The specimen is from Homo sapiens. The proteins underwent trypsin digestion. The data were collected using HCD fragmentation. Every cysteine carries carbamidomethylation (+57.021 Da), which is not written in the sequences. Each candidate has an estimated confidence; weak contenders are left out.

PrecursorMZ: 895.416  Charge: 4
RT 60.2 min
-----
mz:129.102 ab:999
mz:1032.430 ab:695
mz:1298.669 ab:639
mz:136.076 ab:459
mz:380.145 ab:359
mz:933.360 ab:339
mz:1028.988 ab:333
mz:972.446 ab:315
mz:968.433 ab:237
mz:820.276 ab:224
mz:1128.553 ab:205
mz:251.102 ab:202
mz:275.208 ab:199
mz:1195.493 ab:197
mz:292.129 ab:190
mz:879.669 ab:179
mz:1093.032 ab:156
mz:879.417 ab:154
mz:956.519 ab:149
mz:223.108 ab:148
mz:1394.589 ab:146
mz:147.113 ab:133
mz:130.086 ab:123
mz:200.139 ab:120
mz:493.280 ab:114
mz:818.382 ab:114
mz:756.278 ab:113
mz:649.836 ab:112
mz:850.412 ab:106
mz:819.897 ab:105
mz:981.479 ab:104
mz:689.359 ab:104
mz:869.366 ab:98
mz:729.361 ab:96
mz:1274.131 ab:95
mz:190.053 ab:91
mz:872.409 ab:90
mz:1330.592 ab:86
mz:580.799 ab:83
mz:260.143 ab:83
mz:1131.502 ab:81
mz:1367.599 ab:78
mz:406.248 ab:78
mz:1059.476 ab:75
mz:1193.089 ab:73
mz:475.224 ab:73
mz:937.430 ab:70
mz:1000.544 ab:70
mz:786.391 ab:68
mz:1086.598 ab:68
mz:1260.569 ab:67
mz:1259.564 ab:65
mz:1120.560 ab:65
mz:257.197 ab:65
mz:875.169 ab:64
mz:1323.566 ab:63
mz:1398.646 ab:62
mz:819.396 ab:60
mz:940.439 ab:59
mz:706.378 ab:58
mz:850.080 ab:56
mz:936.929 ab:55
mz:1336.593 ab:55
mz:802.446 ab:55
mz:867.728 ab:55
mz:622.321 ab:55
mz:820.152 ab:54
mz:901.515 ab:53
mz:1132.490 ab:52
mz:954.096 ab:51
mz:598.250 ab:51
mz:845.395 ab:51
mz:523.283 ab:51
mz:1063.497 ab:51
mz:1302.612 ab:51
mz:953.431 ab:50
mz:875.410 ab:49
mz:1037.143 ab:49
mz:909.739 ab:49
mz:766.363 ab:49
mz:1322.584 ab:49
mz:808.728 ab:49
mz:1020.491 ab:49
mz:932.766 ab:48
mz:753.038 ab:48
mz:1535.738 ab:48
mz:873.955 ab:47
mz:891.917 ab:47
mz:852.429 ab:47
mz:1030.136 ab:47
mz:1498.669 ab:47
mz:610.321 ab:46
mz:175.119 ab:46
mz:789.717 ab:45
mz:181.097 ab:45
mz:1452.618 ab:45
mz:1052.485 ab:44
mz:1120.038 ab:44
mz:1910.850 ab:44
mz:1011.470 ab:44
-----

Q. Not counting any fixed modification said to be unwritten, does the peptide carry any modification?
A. Yes (acetylation on the N-terminus and oxidation on M1).

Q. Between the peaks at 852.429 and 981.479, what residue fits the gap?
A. Peak-to-peak difference 129.050; matches glutamate (E), residue mass 129.043.

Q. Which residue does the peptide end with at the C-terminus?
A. K, that is, lysine.

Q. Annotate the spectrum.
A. [(129.10, "y1-H2O"), (130.09, "y1-NH3"), (136.08, "imm(Y)"), (147.11, "y1"), (190.05, "b1"), (200.14, "int(AK)"), (257.20, "y2-H2O"), (260.14, "int(MK)"), (275.21, "y2"), (292.13, "int(YQ)"), (406.25, "y3"), (493.28, "y4"), (598.25, "b9++"), (622.32, "y5"), (756.28, "b6-CH4SO"), (818.38, "b13++"), (819.40, "y27++++"), (820.28, "b6"), (845.40, "b14-NH3++"), (852.43, "y7"), (869.37, "b7-CH4SO"), (872.41, "y14++"), (879.42, "prec-CH4SO++++"), (879.67, "prec-CH4SO++++ M+1"), (909.74, "b22+++"), (933.36, "b7"), (936.93, "y15++"), (937.43, "y15++ M+1"), (953.43, "b23+++"), (968.43, "b8-CH4SO"), (972.45, "y16++"), (981.48, "y8"), (1028.99, "y17++"), (1032.43, "b8"), (1093.03, "y18++"), (1120.04, "y19-NH3++"), (1128.55, "y19++"), (1131.50, "b9-CH4SO"), (1195.49, "b9"), (1259.56, "y10"), (1260.57, "y10 M+1"), (1323.57, "b10"), (1330.59, "b11-CH4SO"), (1394.59, "b11"), (1398.65, "y11-NH3")]

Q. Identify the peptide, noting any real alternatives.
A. (+42.01)-M(+15.99)DDREDLVYQAKLAEQAERYDEMVESMKK
Probability correct: 0.99
Close rivals: none